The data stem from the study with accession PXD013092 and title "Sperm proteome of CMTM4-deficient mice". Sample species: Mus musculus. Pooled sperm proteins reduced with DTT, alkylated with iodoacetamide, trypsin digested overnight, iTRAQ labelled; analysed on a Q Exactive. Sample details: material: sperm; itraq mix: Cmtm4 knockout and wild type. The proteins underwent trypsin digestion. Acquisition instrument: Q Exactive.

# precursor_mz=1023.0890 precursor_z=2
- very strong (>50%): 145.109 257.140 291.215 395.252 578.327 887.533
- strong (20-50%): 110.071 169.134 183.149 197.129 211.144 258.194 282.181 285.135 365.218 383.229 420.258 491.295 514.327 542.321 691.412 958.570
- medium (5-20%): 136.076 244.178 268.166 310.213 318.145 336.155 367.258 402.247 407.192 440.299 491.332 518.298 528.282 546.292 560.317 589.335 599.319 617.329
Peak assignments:
- y1, 291.215
- y2, 420.258
- y3, 491.295
- y4, 578.327
- y5, 691.412
- y7, 887.533
- y8, 958.570
- b1, 258.194
- b2, 395.252
- b3, 542.321
- y2-H2O, 402.247
- y4-H2O, 560.317
- a2, 367.258
- a3, 514.327
- internal-PV-CO, 169.134
- internal-PL-CO, 183.149
- internal-PV, 197.129
- internal-PL, 211.144
- internal-HF-CO, 257.140
- internal-APV, 268.166
- internal-PLA, 282.181
- internal-HF, 285.135
- internal-PVI, 310.213
- internal-ATY-H2O, 318.145
- internal-ATY, 336.155
- internal-PLAT, 383.229
- internal-ATYA, 407.192
- internal-PLATY, 546.292
- internal-PLATYA, 617.329
- imm(H), 110.071
- imm(Y), 136.076
- intact tag, 145.109
First choice: (+144.10)-IHFPLATYAPVISAEK(+144.10)
Probability: 0.99
Not ruled out: none found
Mods: an iTRAQ 4-plex tag on the N-terminus and an iTRAQ 4-plex tag on K16
Mass error: +1.6 ppm
Explained intensity: 90%
Bonds covered: 10 of 15
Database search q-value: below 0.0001
Residues whose order the peaks leave open: P4-Y8, P10-V11